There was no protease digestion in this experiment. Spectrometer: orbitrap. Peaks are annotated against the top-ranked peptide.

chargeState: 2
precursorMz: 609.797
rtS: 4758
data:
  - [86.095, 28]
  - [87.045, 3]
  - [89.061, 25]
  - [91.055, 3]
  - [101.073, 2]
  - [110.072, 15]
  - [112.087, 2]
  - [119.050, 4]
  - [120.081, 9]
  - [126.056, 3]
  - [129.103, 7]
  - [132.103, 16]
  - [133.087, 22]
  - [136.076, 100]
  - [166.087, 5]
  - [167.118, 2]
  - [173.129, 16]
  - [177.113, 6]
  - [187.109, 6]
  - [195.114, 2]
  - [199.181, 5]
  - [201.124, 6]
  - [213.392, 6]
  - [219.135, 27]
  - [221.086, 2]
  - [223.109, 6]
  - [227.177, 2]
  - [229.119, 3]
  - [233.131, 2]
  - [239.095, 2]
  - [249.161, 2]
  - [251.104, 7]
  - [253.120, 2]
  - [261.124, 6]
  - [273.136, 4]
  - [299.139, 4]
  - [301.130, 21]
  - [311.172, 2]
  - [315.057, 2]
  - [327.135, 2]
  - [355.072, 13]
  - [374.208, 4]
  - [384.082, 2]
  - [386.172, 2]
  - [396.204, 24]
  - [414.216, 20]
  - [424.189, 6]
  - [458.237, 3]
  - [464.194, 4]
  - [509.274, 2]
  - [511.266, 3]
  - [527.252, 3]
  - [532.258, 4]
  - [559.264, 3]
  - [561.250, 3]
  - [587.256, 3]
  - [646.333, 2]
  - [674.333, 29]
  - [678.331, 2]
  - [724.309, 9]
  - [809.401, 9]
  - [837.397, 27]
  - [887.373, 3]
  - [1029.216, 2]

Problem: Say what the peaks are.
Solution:
m/z 132.103: y1
m/z 219.135: y2
m/z 301.130: b2
m/z 414.216: b3
m/z 511.266: b4
m/z 674.333: b5
m/z 837.397: b6
m/z 201.124: y2-H2O
m/z 527.252: y4-H2O
m/z 396.204: b3-H2O
m/z 273.136: a2
m/z 646.333: a5
m/z 809.401: a6
m/z 223.109: int. YS-CO
m/z 233.131: int. PY-CO
m/z 251.104: int. YS
m/z 261.124: int. PY
m/z 299.139: int. YY-CO
m/z 327.135: int. YY
m/z 374.208: int. YLP
m/z 424.189: int. PYY
m/z 587.256: int. PYYY
m/z 86.095: L/I immonium
m/z 110.072: H immonium
m/z 136.076: Y immonium

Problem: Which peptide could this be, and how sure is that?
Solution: HYLPYYYSI
Estimated probability: 99%

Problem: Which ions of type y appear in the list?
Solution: y1 and y2.

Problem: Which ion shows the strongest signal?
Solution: Peak at m/z 136.076, assigned Y immonium: the immonium ion of tyrosine.

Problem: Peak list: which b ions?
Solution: b2, b3, b4, b5 and b6.